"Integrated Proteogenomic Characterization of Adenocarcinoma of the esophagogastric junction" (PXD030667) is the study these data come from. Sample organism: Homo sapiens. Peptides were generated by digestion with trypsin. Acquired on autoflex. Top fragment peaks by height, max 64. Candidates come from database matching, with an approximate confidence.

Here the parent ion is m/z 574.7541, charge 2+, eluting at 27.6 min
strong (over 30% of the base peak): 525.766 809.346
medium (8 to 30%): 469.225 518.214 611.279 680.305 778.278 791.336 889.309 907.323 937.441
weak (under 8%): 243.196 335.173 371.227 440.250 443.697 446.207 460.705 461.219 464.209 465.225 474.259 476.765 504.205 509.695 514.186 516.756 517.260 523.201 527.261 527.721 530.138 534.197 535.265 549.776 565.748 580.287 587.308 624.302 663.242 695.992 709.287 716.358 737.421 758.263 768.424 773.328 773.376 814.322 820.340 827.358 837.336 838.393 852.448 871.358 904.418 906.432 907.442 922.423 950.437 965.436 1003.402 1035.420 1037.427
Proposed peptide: LKES[Phospho]FEGMK
Confidence: 0.99
Modifications: phosphorylation on S4 | Calculated monoisotopic mass: 1147.4985 Da | Error: -4.2 ppm | Share of listed intensity explained: 74% | Bonds covered: 7 of 8 | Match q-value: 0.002 | Organism: Homo sapiens | Observed mass: 1147.494 Da | Order not fixed by the main ion series: M8-K9
Peaks accounted for: 335.173: y3+; 464.209: y4+; 611.279: y5+; 778.278: y6+; 907.323: y7+; 1035.420: y8+; 518.214: y8++; 371.227: b3+; 871.358: b7+; 446.207: y4-H2O+; 680.305: y6-H3PO4+; 809.346: y7-H3PO4+; 889.309: y7-H2O+; 937.441: y8-H3PO4+; 469.225: y8-H3PO4++; 509.695: y8-NH3++; 440.250: b4-H3PO4+; 587.308: b5-H3PO4+; 716.358: b6-H3PO4+; 773.376: b7-H3PO4+; 904.418: b8-H3PO4+; 525.766: p-H3PO4++; 565.748: p-H2O++